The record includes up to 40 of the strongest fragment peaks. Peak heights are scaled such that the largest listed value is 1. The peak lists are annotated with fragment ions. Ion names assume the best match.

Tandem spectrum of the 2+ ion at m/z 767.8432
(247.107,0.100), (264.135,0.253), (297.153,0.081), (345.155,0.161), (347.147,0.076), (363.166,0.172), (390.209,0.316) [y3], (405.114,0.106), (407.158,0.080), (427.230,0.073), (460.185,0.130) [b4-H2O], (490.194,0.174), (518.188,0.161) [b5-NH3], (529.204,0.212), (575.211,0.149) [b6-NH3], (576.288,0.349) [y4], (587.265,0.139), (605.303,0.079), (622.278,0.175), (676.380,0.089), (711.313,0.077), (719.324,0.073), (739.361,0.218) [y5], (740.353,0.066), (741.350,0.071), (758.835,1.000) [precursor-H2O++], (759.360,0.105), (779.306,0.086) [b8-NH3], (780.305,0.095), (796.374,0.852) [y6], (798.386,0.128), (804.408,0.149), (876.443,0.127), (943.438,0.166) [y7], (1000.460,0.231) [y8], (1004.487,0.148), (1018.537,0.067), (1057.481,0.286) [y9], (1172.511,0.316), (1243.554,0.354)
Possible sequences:
#1 EFSNGGFGYWTNR	0.99
Molecular formula: C70H91N19O21
Calculated mass: 1533.6637 Da
Precursor mass error: +5.3 ppm
Observed mass: 1533.672 Da
Order taken from the database: E1-N4, T11-R13

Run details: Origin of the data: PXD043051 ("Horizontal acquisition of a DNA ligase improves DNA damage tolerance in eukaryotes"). The analysed material came from Adineta vaga. Recorded for this sample: material: whole animal soluble protein extract. Proteins were digested with trypsin. Acquisition was done on timsTOF Pro.